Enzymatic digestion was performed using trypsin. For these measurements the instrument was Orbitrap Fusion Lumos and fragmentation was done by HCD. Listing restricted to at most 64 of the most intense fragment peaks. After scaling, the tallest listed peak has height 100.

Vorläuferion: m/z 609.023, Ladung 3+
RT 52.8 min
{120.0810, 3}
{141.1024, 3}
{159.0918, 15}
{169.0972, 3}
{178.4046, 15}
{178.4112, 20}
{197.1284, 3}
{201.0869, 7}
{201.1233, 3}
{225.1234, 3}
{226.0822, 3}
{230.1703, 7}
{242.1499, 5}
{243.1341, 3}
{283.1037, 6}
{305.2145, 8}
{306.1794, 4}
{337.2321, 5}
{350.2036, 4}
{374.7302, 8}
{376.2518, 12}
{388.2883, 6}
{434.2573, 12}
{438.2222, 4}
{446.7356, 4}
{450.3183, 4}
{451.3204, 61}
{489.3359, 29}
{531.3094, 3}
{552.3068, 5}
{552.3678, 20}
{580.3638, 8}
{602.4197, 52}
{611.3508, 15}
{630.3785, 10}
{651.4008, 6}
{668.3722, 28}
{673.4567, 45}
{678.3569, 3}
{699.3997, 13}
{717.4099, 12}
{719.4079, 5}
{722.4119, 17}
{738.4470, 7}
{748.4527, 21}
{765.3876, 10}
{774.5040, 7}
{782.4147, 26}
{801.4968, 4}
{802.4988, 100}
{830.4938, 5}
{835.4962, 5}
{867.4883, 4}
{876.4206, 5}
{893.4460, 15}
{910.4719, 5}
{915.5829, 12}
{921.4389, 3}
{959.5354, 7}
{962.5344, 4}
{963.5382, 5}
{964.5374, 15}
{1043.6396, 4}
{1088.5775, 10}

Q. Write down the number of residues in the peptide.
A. Peptide length = 11 residues.

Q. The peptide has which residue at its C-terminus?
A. K, that is, lysine.

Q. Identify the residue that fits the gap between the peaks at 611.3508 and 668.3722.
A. A difference of 57.0214 is observed; it matches glycine (G), residue mass 57.0215.

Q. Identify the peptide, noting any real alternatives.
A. [+304.2071]-ALLAEIQNGC[+57.0215]K[+304.2071], probability 0.99

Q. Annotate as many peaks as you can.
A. 201.0869 -> int. AE; 225.1234 -> int. EI-H2O; 242.1499 -> int. IQ; 243.1341 -> int. EI; 305.2145 -> cleaved tag; 306.1794 -> y2++; 376.2518 -> b1; 451.3204 -> y1; 489.3359 -> b2; 602.4197 -> b3; 611.3508 -> y2; 668.3722 -> y3; 673.4567 -> b4; 765.3876 -> y4-NH3; 774.5040 -> a5; 782.4147 -> y4; 802.4988 -> b5; 893.4460 -> y5-NH3; 910.4719 -> y5; 915.5829 -> b6; 1043.6396 -> b7
Likely interfering peptide: [+304.2071]-EPVSLEEWTK[+304.2071], charge 3, m/z 609.35; its peaks: 531.3094 -> b2; 552.3678 -> y2; 630.3785 -> b3; 717.4099 -> b4; 738.4470 -> y3; 830.4938 -> b5; 867.4883 -> y4; 959.5354 -> b6; 1088.5775 -> b7